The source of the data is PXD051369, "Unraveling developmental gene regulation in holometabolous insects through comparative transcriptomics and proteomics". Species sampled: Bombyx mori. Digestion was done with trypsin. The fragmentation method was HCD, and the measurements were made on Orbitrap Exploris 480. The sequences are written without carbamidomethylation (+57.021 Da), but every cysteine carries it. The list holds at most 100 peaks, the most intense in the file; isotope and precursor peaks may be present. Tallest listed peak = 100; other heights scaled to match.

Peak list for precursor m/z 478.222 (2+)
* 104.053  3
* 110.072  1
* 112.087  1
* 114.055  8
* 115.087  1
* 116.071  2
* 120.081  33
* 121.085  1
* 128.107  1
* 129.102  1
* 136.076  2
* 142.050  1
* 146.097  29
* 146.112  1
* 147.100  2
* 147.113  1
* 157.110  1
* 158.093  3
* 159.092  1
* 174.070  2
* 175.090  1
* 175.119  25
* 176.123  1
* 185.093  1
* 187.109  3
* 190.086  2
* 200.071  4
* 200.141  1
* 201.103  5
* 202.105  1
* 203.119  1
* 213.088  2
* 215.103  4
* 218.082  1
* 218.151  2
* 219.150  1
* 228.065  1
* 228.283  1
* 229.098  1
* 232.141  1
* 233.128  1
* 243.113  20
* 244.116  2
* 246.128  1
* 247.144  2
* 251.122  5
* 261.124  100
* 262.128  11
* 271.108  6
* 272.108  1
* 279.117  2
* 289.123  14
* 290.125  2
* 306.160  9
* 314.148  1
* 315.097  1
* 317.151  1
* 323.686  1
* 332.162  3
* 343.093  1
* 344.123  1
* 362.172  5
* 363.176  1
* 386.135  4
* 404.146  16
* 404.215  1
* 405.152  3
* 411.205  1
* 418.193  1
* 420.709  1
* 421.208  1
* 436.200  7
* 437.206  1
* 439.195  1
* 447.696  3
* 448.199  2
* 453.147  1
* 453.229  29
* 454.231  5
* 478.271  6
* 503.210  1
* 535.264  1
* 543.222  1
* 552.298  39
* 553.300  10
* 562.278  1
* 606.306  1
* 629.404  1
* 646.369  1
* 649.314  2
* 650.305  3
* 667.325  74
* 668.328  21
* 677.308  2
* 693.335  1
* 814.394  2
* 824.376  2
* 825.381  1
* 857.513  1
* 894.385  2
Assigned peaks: {"175.119": "y1 +R", "306.160": "y2 +M", "453.229": "y3 +F", "552.298": "y4 +V", "667.325": "y5 +D", "814.394": "y6 +F", "142.050": "b1 +[Delta:H(2)C(2)]-D", "289.123": "b2 +F", "404.146": "b3 +D", "503.210": "b4 +V", "157.110": "y1-H2O", "158.093": "y1-NH3", "436.200": "y3-NH3", "649.314": "y5-H2O", "650.305": "y5-NH3", "271.108": "b2-H2O", "386.135": "b3-H2O", "114.055": "a1", "261.124": "a2", "187.109": "int DV-CO", "215.103": "int DV", "219.150": "int VF-CO", "247.144": "int VF", "251.122": "int FM-CO", "279.117": "int FM", "362.172": "int FDV", "104.053": "immonium M", "112.087": "immonium R-NH3", "120.081": "immonium F", "121.085": "immonium F 13C", "176.123": "y1 13C", "262.128": "a2 13C", "290.125": "b2 13C", "363.176": "int FDV 13C", "405.152": "b3 13C", "437.206": "y3-NH3 13C", "454.231": "y3 13C", "553.300": "y4 13C", "668.328": "y5 13C"}
Sequence: [Delta:H(2)C(2)]-DFDVFMR
Confidence: favoured